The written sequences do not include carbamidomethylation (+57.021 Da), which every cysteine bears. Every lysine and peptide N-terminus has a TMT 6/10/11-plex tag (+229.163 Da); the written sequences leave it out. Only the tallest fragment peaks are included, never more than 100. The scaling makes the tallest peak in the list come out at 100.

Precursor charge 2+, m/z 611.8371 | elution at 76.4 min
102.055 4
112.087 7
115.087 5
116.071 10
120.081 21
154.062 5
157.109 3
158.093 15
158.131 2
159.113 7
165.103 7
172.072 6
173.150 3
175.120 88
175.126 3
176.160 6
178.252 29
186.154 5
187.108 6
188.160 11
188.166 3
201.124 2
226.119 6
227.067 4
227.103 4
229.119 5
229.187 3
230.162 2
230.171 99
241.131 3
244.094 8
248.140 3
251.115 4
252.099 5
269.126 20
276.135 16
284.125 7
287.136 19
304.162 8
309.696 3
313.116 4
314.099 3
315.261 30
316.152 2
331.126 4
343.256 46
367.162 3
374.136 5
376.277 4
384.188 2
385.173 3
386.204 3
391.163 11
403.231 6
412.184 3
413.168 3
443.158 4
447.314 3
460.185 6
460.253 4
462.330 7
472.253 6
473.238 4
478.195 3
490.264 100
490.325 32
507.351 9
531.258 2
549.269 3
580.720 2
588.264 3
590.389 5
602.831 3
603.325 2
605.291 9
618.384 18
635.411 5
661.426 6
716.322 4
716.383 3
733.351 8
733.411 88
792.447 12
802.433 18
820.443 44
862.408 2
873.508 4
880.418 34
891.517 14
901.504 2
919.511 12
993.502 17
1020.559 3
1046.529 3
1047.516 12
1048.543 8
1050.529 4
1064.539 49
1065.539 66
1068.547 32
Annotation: 175.120: y1 +R; 304.162: y2 +E; 403.231: y3 +V; 490.264: y4 +S; 605.291: y5 +D; 733.351: y6 +Q; 880.418: y7 +F; 343.256: b1 +L; 490.325: b2 +F; 618.384: b3 +Q; 733.411: b4 +D; 820.443: b5 +S; 919.511: b6 +V; 157.109: y1-H2O; 158.093: y1-NH3; 287.136: y2-NH3; 386.204: y3-NH3; 472.253: y4-H2O; 473.238: y4-NH3; 588.264: y5-NH3; 716.322: y6-NH3; 862.408: y7-H2O; 716.383: b4-NH3; 802.433: b5-H2O; 901.504: b6-H2O; 315.261: a1; 462.330: a2; 590.389: a3; 792.447: a5; 891.517: a6; 602.831: parent-H2O²⁺; 603.325: parent-NH3²⁺; 159.113: int SV-CO; 187.108: int SV; 201.124: int VE-CO; 229.119: int VE; 244.094: int QD; 248.140: int FQ-CO; 276.135: int FQ; 313.116: int QDS-H2O; 316.152: int SVE; 331.126: int QDS; 391.163: int FQD; 478.195: int FQDS; 102.055: immonium E; 112.087: immonium R-NH3; 120.081: immonium F; 230.171: cleaved tag
Proposed peptides:
1. LFQDSVER - 99%
Modified residues: only the fixed ones | Molecular formula: C51[13C]4H88N13[15N]O17 | Bond coverage: 7 of 7 | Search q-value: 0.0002 | Neutral mass: 1221.660 Da

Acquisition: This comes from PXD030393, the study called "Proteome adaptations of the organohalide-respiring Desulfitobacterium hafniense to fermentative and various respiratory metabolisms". Sample organism: Desulfitobacterium hafniense DCB-2. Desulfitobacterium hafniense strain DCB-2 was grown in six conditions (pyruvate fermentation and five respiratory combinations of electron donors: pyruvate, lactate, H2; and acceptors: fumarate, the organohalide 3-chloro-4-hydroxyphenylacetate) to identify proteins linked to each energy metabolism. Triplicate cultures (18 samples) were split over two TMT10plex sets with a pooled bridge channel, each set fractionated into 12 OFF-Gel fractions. Sample conditions: strain: DCB-2; material: cells; extract: OFF-Gel peptide fraction; fraction: 02. Protease: trypsin. Setup: Orbitrap Fusion Lumos, HCD.